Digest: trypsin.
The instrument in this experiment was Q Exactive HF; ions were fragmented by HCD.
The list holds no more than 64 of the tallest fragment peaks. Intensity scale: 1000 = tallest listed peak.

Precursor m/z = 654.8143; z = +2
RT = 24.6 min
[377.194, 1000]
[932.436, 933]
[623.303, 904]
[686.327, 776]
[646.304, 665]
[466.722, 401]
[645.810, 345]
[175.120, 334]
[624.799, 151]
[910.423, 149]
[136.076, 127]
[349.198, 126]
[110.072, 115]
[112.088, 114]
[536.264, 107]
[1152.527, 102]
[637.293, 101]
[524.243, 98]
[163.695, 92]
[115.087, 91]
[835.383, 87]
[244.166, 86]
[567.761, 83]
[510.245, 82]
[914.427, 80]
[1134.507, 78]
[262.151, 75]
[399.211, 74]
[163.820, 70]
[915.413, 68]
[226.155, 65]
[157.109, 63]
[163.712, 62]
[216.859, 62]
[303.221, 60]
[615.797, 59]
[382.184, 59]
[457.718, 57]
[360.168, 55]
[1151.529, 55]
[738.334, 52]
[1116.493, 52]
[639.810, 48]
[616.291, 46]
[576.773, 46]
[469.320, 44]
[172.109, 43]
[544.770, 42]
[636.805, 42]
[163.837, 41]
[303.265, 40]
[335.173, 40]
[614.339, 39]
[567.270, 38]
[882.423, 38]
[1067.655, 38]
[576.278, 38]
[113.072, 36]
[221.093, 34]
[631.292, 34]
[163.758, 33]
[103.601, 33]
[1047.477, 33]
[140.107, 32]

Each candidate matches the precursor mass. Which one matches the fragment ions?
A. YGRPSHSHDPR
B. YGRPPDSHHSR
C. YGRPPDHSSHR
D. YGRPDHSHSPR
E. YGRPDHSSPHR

Candidate B, YGRPPDSHHSR. b and y ions with a match: 9 for A, 17 for B, 14 for C, 9 for D and 9 for E.

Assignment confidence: near certain
Annotated peaks: 110.07 is H immonium | 112.09 is R-NH3 immonium | 136.08 is Y immonium | 157.11 is y1-H2O | 175.12 is y1 | 221.09 is b2 | 262.15 is y2 | 349.20 is a3 | 360.17 is b3-NH3 | 377.19 is b3 | 382.18 is y3-NH3 | 399.21 is y3 | 457.72 is y8-H2O++ | 466.72 is y8++ | 524.24 is b9++ | 544.77 is y9++ | 567.76 is b10++ | 623.30 is y5 | 645.81 is precursor-H2O++ | 646.30 is precursor-NH3++ | 686.33 is b6 | 738.33 is y6 | 835.38 is y7 | 882.42 is a8 | 910.42 is b8 | 914.43 is y8-H2O | 915.41 is y8-NH3 | 932.44 is y8 | 1047.48 is b9 | 1116.49 is b10-H2O | 1134.51 is b10